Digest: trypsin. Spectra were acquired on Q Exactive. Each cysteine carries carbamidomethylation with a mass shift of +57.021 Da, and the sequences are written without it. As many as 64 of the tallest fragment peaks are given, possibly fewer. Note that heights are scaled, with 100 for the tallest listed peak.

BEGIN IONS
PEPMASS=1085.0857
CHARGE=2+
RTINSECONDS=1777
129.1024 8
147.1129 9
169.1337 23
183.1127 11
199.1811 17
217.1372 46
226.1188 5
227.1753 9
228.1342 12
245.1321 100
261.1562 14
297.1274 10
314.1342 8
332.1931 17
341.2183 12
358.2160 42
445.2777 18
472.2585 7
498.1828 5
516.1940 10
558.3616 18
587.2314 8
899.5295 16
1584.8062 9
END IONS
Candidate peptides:
* LMLINPTDSDAVGNAVILANK	0.90
Calculated monoisotopic mass: 2168.1511 Da; Precursor error: +2.6 ppm; Share of listed intensity explained: 86%; Neutral mass: 2168.157 Da; Stretches of unproven order: L1-M2, I4-V12, G13-V16
Assignments: 147.1129 [y1]; 261.1562 [y2]; 332.1931 [y3]; 445.2777 [y4]; 558.3616 [y5]; 899.5295 [y9]; 245.1321 [b2]; 358.2160 [b3]; 129.1024 [y1-H2O]; 217.1372 [a2]; 199.1811 [int(LI-CO)]; 227.1753 [int(LI)]; 228.1342 [int(IN)]; 314.1342 [int(PTD)]; 341.2183 [int(LIN)]; 472.2585 [int(MLIN)]; 516.1940 [int(PTDSD)]; 587.2314 [int(PTDSDA)]